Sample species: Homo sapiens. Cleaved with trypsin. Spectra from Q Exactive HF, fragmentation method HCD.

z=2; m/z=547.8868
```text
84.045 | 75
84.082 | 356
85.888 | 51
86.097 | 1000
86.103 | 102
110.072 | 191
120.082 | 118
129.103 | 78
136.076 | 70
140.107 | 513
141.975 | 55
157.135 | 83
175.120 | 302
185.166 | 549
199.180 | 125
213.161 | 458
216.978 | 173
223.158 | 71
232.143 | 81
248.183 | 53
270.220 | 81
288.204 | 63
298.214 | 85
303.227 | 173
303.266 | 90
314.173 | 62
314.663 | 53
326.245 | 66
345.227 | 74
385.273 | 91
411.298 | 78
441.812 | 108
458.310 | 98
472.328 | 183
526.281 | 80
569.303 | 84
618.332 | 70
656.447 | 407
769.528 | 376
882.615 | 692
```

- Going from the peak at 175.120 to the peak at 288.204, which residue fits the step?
  The difference is 113.084, which corresponds to leucine or isoleucine (L/I), residue mass 113.084.

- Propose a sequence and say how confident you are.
  * LVLLK(+56.03)K(+56.03)LR (good)

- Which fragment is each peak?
  86.10 is imm L/I; 175.12 is y(1); 185.17 is a(2); 213.16 is b(2); 270.22 is int(LK(+56.03)-CO); 288.20 is y(2); 298.21 is int(LK(+56.03)); 303.23 is b(5)-H2O²⁺; 326.25 is b(3); 385.27 is y(5)²⁺; 411.30 is int(LLK(+56.03)); 441.81 is y(6)²⁺; 472.33 is y(3); 656.45 is y(4); 769.53 is y(5); 882.62 is y(6)